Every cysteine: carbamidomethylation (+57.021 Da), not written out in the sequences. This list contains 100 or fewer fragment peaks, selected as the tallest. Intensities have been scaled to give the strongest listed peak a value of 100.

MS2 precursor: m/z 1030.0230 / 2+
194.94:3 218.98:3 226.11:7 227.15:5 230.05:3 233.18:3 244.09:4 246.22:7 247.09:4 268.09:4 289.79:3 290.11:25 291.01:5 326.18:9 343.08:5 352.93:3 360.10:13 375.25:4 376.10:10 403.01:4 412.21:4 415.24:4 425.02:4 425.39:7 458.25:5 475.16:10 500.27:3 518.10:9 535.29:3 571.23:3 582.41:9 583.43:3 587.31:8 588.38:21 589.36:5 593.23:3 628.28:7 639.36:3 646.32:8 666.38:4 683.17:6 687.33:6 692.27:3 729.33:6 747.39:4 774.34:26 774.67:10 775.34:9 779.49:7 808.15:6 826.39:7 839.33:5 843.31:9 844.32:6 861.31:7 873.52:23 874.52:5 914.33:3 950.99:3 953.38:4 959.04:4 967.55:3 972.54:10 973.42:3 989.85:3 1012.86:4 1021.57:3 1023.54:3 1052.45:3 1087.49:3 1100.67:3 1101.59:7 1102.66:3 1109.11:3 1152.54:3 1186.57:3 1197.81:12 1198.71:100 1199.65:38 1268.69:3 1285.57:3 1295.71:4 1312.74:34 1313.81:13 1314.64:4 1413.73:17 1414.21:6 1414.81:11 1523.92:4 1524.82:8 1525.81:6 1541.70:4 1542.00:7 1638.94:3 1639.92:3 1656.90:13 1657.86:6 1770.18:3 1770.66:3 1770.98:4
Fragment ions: 246.22 (y2) | 360.10 (y3) | 475.16 (y4) | 588.38 (y5) | 687.33 (y6) | 774.34 (y7) | 873.52 (y8) | 972.54 (y9) | 1101.59 (y10) | 1198.71 (y11) | 1312.74 (y12) | 1413.73 (y13) | 1656.90 (y15) | 959.04 (y17^2+) | 290.11 (b3) | 518.10 (b5) | 646.32 (b6) | 747.39 (b7) | 861.31 (b8) | 1087.49 (b10) | 1186.57 (b11) | 1285.57 (b12) | 458.25 (y4-17) | 571.23 (y5-17) | 1295.71 (y12-17) | 1524.82 (y14-17) | 1639.92 (y15-17) | 500.27 (b5-18) | 628.28 (b6-18) | 729.33 (b7-18) | 843.31 (b8-18) | 375.25 (a4) | 589.36 (y5 13C) | 874.52 (y8 13C) | 973.42 (y9 13C) | 1102.66 (y10 13C) | 1199.65 (y11 13C) | 1313.81 (y12 13C) | 1525.81 (y14-17 13C) | 1657.86 (y15 13C)
Best match: AAM[Oxidation]LDQTNPEVVSVLN[Deamidated]NVK
Match confidence: 90%
Alternative assignments: AAM[Oxidation]LDQTNPEVVSVLNN[Deamidated]VK [5%]
These differ only in where the modification sits.
Elemental formula: C87H147N23O32S; Cleavages seen: 16 of 18; Measured neutral mass: 2058.031 Da

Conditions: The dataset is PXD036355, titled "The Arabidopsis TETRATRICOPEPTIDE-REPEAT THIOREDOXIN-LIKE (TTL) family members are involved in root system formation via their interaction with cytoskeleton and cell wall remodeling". Sample organism: Arabidopsis thaliana. The sample: material: seedlings (2-week-old); extract: anti-GFP immunoprecipitate. For digestion, trypsin was used. Instrument of acquisition: Orbitrap Fusion. Fragment masses are of low resolution, good to about 0.5 m/z.